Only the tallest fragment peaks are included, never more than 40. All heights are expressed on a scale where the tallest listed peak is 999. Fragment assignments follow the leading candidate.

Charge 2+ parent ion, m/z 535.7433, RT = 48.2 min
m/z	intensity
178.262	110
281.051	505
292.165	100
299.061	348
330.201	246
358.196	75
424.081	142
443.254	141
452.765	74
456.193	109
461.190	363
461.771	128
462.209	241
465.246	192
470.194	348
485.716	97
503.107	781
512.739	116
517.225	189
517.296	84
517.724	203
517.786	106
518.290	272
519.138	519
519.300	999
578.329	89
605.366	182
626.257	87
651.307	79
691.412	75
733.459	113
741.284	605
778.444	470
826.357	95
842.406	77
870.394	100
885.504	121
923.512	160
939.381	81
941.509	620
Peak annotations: {"b_6": 741.284, "b_8-H2O++": 461.190, "b_8++": 470.194, "y_3": 330.201, "y_8++": 462.209, "y_7": 826.357, "b_5": 626.257, "b_8": 939.381}
Leading candidate: FPEDHDPTI, probability 0.99
PTMs: none
Formula: C48H67N11O17
Backbone bonds with an ion: 5 of 8
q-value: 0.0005
From protein: GTP-binding protein Rit1 (RIT1, Q92963)
Position in protein: 46-54
Taxon: Homo sapiens
Neutral mass: 1069.472 Da
Stretches of unproven order: E3-H5, P7-T8
Probable second peptide in the scan: KYSLIKGNF (2+), giving b_2 292.165, y_4 465.246, y_5 578.329, b_5 605.366, y_6 691.412, b_6 733.459, y_7 778.444, y_8 941.509

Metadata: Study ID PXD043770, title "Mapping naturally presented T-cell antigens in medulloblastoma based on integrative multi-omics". The origin of the sample is Homo sapiens. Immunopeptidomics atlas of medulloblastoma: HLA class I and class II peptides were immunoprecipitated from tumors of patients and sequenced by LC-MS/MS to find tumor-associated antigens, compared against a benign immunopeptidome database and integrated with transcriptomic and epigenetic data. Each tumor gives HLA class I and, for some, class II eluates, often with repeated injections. The sample: material: brain tumor tissue; clinical group: medulloblastoma; extract: HLA class I immunoprecipitation (W6/32). Measurement was carried out with no protease digestion. Fragment spectra were generated by CID and measured on Orbitrap Fusion Lumos.